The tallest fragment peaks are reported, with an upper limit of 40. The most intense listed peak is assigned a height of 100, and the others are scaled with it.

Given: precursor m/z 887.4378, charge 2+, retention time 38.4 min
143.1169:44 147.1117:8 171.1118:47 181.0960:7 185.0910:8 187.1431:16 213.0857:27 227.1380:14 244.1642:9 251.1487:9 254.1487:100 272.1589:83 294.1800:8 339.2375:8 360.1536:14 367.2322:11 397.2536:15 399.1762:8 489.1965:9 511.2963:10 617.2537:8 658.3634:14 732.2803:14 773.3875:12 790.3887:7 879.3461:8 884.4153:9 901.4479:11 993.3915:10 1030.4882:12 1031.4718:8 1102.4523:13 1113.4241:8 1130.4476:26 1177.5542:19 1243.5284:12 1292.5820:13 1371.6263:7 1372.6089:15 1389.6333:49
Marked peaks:
254.1487: b3-H2O
272.1589: b3
1389.6333: y11
171.1118: b2
143.1169: a2
213.0857: PD internal
1177.5542: y9
1372.6089: y11-NH3
397.2536: y3
658.3634: y5
732.2803: PDFEQD internal
360.1536: PDF internal
1292.5820: y10
773.3875: y6
1030.4882: y8
901.4479: y7
367.2322: b4-H2O
511.2963: y4
884.4153: y7-NH3
251.1487: HI internal
489.1965: PDFE internal
244.1642: a3
147.1117: y1
617.2537: PDFEQ internal
185.0910: PD-CO internal
399.1762: FNH internal
1371.6263: y11-H2O
Ranked matches:
* GITLPDFEQDFNHIK, probability 99%
Precursor mass error: -6.9 ppm; Intensity explained: 80%; Bond coverage: 12 of 14; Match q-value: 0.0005; Neutral mass: 1772.861 Da; Peptide ends: one end was not made by the enzyme

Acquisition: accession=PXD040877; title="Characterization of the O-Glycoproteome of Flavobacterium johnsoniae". The sample derives from Flavobacterium johnsoniae UW101. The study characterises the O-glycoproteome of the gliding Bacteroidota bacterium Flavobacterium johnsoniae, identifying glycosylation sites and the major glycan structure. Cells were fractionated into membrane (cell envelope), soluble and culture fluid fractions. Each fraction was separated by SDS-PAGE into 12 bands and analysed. The digest was prepared with trypsin. The spectra were recorded on Orbitrap Fusion Lumos.